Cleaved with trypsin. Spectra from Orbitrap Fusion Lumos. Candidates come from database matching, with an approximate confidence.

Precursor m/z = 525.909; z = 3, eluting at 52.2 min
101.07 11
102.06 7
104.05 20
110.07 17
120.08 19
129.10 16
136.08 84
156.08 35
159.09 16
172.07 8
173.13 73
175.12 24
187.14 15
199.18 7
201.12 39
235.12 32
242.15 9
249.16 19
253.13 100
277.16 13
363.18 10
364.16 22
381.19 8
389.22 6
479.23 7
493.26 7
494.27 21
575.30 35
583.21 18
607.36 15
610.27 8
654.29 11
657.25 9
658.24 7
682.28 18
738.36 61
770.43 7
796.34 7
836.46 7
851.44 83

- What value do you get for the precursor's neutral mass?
  1574.705 Da [(m/z − 1.00728) × 3].

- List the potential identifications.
  * NGGETSEMYLIQPH	very high, 99%

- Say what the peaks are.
  immonium Q = 101.07; immonium E = 102.06; immonium M = 104.05; immonium H = 110.07; immonium Y = 136.08; y1 = 156.08; b2 = 172.07; y2-H2O = 235.12; y2 = 253.13; y3-H2O = 363.18; y3-NH3 = 364.16; y3 = 381.19; y4 = 494.27; y5 = 607.36; b7-H2O = 657.25; b7-NH3 = 658.24; y6 = 770.43

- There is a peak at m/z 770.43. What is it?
  m/z 770.43: y6, the last 6 residues (YLIQPH), charge 1+.